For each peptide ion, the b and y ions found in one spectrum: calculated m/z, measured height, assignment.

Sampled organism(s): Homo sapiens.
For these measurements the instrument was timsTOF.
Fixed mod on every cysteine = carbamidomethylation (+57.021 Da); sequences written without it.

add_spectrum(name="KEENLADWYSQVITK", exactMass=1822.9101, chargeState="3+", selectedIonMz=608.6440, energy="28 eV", peaks=[(248.16, 22.28, "y2"), (294.69, 9.46, "y5(2+)"), (307.66, 8.85, "b5(2+)"), (338.21, 6.63, "y6(2+)"), (343.18, 4.04, "b6(2+)"), (361.24, 6.71, "y3"), (387.19, 9.23, "b3"), (400.69, 8.39, "b7(2+)"), (419.74, 9.00, "y7(2+)"), (460.31, 4.88, "y4"), (493.73, 9.92, "b8(2+)"), (501.23, 20.06, "b4"), (512.78, 4.35, "y8(2+)"), (575.26, 6.94, "b9(2+)"), (588.37, 12.96, "y5"), (614.31, 20.83, "b5"), (618.78, 6.48, "b10(2+)"), (675.40, 100.00, "y6"), (682.81, 3.66, "b11(2+)"), (685.35, 17.16, "b6"), (732.34, 7.86, "b12(2+)"), (800.38, 65.38, "b7"), (838.47, 23.41, "y7"), (839.41, 9.23, "b14(2+)"), (986.46, 21.67, "b8"), (1024.55, 7.63, "y8"), (1139.57, 4.81, "y9"), (1149.52, 3.51, "b9"), (1210.61, 2.44, "y10"), (1236.55, 1.68, "b10")])

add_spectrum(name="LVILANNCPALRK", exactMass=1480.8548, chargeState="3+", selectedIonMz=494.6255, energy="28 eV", peaks=[(416.30, 61.82, "y3"), (487.34, 39.09, "y4"), (578.82, 89.99, "y10(2+)"), (584.39, 100.00, "y5"), (635.36, 48.19, "y11(2+)"), (858.46, 60.89, "y7"), (1043.54, 31.81, "y9")])

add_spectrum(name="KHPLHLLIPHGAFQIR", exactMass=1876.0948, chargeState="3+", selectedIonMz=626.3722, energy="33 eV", peaks=[(266.16, 48.66, "b2"), (363.21, 21.29, "b3"), (363.72, 59.72, "b6(2+)"), (414.73, 56.25, "y7(2+)"), (420.27, 31.57, "b7(2+)"), (463.25, 77.93, "y8(2+)"), (476.30, 29.27, "b4"), (476.81, 36.50, "b8(2+)"), (563.33, 10.27, "y4"), (576.34, 28.91, "y10(2+)"), (593.86, 28.52, "b10(2+)"), (613.36, 29.27, "b5"), (634.37, 32.69, "y5"), (691.39, 34.59, "y6"), (701.41, 36.50, "y12(2+)"), (726.44, 64.26, "b6"), (757.95, 19.40, "y13(2+)"), (806.48, 45.24, "y14(2+)"), (828.45, 29.66, "y7"), (839.53, 7.23, "b7"), (925.50, 100.00, "y8"), (952.61, 30.81, "b8"), (1038.58, 3.42, "y9"), (1151.67, 23.95, "y10"), (1264.75, 14.06, "y11")])

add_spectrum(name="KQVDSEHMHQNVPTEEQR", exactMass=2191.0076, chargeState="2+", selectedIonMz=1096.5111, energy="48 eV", peaks=[(303.18, 59.77, "y2"), (432.22, 58.54, "y3"), (759.36, 45.12, "y6"), (858.43, 100.00, "y7"), (955.43, 48.78, "b8"), (1100.53, 70.75, "y9"), (1334.59, 43.90, "b11")])

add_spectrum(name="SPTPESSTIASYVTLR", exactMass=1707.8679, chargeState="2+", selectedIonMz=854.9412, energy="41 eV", peaks=[(389.25, 79.74, "y3"), (488.32, 83.54, "y4"), (512.24, 73.44, "b5"), (651.38, 86.08, "y5"), (686.30, 73.44, "b7"), (738.41, 46.83, "y6"), (787.35, 77.20, "b8"), (809.45, 34.18, "y7"), (900.43, 13.93, "b9"), (922.54, 92.38, "y8"), (971.47, 26.59, "b10"), (1023.58, 60.74, "y9"), (1110.62, 100.00, "y10"), (1197.65, 70.90, "y11"), (1326.69, 27.86, "y12"), (1423.74, 31.64, "y13")])

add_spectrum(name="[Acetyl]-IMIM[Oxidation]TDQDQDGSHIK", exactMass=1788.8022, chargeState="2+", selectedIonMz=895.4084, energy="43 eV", peaks=[(484.29, 19.36, "y4"), (541.31, 41.94, "y5"), (656.34, 100.00, "y6"), (899.42, 15.21, "y8"), (1027.48, 21.20, "y9"), (1142.51, 21.20, "y10")])

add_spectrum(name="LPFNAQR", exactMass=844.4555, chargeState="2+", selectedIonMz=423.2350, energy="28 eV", peaks=[(211.14, 88.38, "b2"), (374.21, 71.44, "y3"), (472.26, 92.87, "b4"), (488.26, 73.19, "y4"), (543.29, 100.00, "b5"), (635.33, 71.44, "y5"), (732.38, 46.44, "y6")])

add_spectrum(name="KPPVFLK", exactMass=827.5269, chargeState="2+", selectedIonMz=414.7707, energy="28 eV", peaks=[(226.15, 15.36, "b2"), (407.27, 28.34, "y3"), (422.28, 24.80, "b4"), (506.33, 17.32, "y4"), (569.34, 26.37, "b5"), (603.39, 100.00, "y5"), (682.43, 47.24, "b6"), (700.44, 74.41, "y6")])

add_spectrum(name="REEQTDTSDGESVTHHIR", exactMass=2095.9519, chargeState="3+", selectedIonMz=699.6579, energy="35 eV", peaks=[(288.20, 88.67, "y2"), (425.24, 79.15, "y7(2+)"), (425.26, 62.60, "y3"), (518.27, 79.98, "y9(2+)"), (560.23, 65.23, "b10(2+)"), (562.32, 72.17, "y4"), (619.30, 100.00, "y11(2+)"), (644.30, 48.71, "b5"), (663.37, 63.48, "y5"), (669.82, 64.36, "y12(2+)"), (759.33, 66.06, "b6"), (762.44, 19.13, "y6"), (768.33, 79.15, "b14(2+)"), (849.47, 35.64, "y7"), (860.37, 19.13, "b7"), (905.39, 98.24, "b16(2+)"), (947.41, 32.18, "b8"), (978.51, 45.21, "y8"), (1035.53, 17.40, "y9"), (1062.43, 21.74, "b9"), (1119.45, 53.91, "b10"), (1237.59, 47.83, "y11"), (1248.50, 48.71, "b11")])

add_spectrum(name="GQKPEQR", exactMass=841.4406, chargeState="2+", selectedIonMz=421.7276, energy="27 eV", peaks=[(314.18, 6.57, "b3"), (411.24, 28.47, "b4"), (432.22, 6.57, "y3"), (529.27, 100.00, "y4"), (657.37, 56.93, "y5")])

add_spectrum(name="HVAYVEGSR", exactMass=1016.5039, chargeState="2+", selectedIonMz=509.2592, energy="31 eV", peaks=[(448.22, 29.47, "y4"), (547.28, 11.61, "y5"), (699.35, 11.16, "b6"), (710.35, 26.78, "y6"), (756.37, 25.44, "b7"), (781.38, 100.00, "y7"), (843.40, 48.66, "b8"), (880.45, 9.38, "y8")])